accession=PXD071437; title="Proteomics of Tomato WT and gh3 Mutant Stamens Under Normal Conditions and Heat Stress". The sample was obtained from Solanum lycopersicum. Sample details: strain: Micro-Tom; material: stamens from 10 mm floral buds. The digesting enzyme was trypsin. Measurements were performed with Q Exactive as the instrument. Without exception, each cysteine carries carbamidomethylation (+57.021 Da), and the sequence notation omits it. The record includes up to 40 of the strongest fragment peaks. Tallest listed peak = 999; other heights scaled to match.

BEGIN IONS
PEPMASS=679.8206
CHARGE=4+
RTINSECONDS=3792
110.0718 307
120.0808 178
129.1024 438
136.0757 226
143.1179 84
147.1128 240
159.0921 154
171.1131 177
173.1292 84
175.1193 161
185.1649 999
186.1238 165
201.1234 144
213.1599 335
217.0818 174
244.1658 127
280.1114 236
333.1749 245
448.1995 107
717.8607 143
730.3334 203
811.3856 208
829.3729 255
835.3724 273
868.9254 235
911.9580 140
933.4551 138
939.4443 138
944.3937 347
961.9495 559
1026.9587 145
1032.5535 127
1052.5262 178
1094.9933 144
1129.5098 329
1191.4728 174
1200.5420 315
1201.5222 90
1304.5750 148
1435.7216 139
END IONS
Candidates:
  VLDTVHETYDTELAGKDFAYDGEK (confidence 90%)
Formula: C120H178N28O44; Matched intensity: 67%; Bond coverage: 10 of 23; Source protein: AGO4A (AGO4A, K4AT92); Residues: 97-120; Neutral mass: 2715.253 Da; Order not shown by the fragments: V1-L2, D3-V5, H6-E7, T8-L13, G15-K16, F18-Y20, G22-E23
Annotated peaks:
110.0718 → H immonium
120.0808 → F immonium
129.1024 → y1-18
136.0757 → Y immonium
147.1128 → y1
173.1292 → int. TV-28
185.1649 → a2
186.1238 → int. GK
201.1234 → int. TV
213.1599 → b2
217.0818 → int. DT
333.1749 → y3
448.1995 → y4
730.3334 → y19^3
829.3729 → y7
835.3724 → y22^3
944.3937 → y8
961.9495 → y17^2
1094.9933 → y19^2
1129.5098 → y10
1200.5420 → y11